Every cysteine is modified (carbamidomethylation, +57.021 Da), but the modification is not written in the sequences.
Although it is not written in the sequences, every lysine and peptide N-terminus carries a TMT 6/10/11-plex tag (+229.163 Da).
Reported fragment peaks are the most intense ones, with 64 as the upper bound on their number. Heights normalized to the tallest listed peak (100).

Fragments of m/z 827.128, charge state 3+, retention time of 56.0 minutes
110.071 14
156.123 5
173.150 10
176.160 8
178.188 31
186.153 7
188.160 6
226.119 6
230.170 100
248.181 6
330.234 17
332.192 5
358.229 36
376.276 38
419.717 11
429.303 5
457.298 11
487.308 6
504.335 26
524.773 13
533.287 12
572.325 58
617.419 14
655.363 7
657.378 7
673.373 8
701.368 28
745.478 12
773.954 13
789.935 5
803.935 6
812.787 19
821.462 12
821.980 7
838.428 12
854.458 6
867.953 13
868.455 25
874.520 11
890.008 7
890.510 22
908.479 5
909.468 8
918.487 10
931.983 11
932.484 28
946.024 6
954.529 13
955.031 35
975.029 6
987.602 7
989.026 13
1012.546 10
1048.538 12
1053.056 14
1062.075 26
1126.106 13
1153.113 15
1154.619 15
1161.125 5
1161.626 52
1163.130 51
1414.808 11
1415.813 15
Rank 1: QVDEHARPQTTLEQLQK [very strong, 99%]
Formula: C101[13C]8H181N29[15N]2O34 | Calculated monoisotopic mass: 2478.3596 Da | Explained intensity: 55% | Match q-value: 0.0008 | Neutral mass: 2478.362 Da | Specificity: one end was not made by the enzyme | Order not shown by the fragments: P8-T11
Peak assignments:
110.071 14 immonium H
156.123 5 none
173.150 10 none
176.160 8 none
178.188 31 none
186.153 7 none
188.160 6 none
226.119 6 internal PQ
230.170 100 tag ion
248.181 6 none
330.234 17 a1
332.192 5 none
358.229 36 b1
376.276 38 y1
419.717 11 b5²⁺
429.303 5 a2
457.298 11 b2
487.308 6 y2-NH3
504.335 26 y2
524.773 13 b7-NH3²⁺
533.287 12 b7²⁺
572.325 58 b3
617.419 14 y3
655.363 7 none
657.378 7 none
673.373 8 a4
701.368 28 b4
745.478 12 y4
773.954 13 none
789.935 5 none
803.935 6 none
812.787 19 none
821.462 12 none
821.980 7 none
838.428 12 b5
854.458 6 none
867.953 13 b13²⁺
868.455 25 b13²⁺ isotope
874.520 11 y5
890.008 7 y13²⁺
890.510 22 none
908.479 5 none
909.468 8 b6
918.487 10 none
931.983 11 b14²⁺
932.484 28 none
946.024 6 y14-NH3²⁺
954.529 13 y14²⁺
955.031 35 none
975.029 6 none
987.602 7 y6
989.026 13 none
1012.546 10 none
1048.538 12 b7-NH3
1053.056 14 y16-NH3²⁺
1062.075 26 none
1126.106 13 none
1153.113 15 none
1154.619 15 none
1161.125 5 none
1161.626 52 none
1163.130 51 none
1414.808 11 y10
1415.813 15 y10 isotope

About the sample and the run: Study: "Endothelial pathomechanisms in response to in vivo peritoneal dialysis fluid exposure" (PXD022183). The sample was obtained from Homo sapiens. Micro-dissected arteriolar rings lysed in urea/thiourea/CHAPS buffer, FASP tryptic digestion, TMT 10-plex labelling, pooled, high-pH reverse-phase offline fractionation, low-pH nano-LC-MS/MS with data-dependent top-15 HCD on Orbitrap. Protein digestion was performed with trypsin. MS instrument: Q Exactive | fragmentation: HCD.